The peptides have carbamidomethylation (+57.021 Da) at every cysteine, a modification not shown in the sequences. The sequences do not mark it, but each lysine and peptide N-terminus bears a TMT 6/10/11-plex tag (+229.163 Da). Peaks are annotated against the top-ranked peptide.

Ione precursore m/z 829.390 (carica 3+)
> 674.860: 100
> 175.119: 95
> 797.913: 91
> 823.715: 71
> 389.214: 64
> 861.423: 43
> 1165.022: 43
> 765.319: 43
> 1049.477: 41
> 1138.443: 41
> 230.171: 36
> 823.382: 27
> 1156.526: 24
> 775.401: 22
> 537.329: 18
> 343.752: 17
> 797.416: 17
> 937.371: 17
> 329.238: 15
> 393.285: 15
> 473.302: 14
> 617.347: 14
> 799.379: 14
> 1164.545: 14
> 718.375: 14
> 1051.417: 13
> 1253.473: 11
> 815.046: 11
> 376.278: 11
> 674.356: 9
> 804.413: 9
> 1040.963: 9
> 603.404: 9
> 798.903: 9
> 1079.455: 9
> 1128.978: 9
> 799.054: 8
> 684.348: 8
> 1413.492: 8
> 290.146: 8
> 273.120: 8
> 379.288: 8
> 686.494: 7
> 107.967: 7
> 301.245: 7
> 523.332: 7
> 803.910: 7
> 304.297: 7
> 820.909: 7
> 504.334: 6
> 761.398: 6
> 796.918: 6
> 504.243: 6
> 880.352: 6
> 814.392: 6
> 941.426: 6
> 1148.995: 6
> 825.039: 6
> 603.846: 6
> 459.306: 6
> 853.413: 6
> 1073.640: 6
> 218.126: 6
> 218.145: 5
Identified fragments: 175.12 = y1 +R, 290.15 = y2 +D, 389.21 = y3 +V, 504.24 = y4 +D, 765.32 = y6 +CT, 880.35 = y7 +D, 937.37 = y8 +G, 1051.42 = y9 +N, 1138.44 = y10 +S, 1253.47 = y11 +D, 1413.49 = y12 +C, 1079.46 = y16++, 329.24 = b1 +V, 686.49 = b2 +K, 343.75 = b2++, 393.29 = b3++ +V, 473.30 = b4++ +C, 537.33 = b5++ +Q, 617.35 = b6++ +C, 674.86 = b7++ +D, 718.38 = b8++ +S, 775.40 = b9++ +N, 803.91 = b10++ +G, 861.42 = b11++ +D, 941.43 = b12++ +C, 1049.48 = b14++ +TD, 1156.53 = b16++ +VD, 273.12 = y2-NH3, 1040.96 = b14-NH3++, 301.25 = a1, 823.38 = prec-H2O+++, 823.72 = prec-NH3+++, 230.17 = cleaved tag, 804.41 = b10++ isotope
Interpretation: VKVCQCDSNGDCTDVDR [0.99]
PTMs: only the fixed ones | Chemical formula: C92[13C]8H166N28[15N]2O37S3 | Calculated monoisotopic mass: 2485.1401 Da | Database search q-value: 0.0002 | Protein: Cadherin-2 (Cdh2, Q9Z1Y3) | Location: 698-714 | Organism: Rattus norvegicus

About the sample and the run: The biological source of the sample is Rattus norvegicus. Digest: trypsin. Recorded with HCD fragmentation (instrument: Q Exactive HF).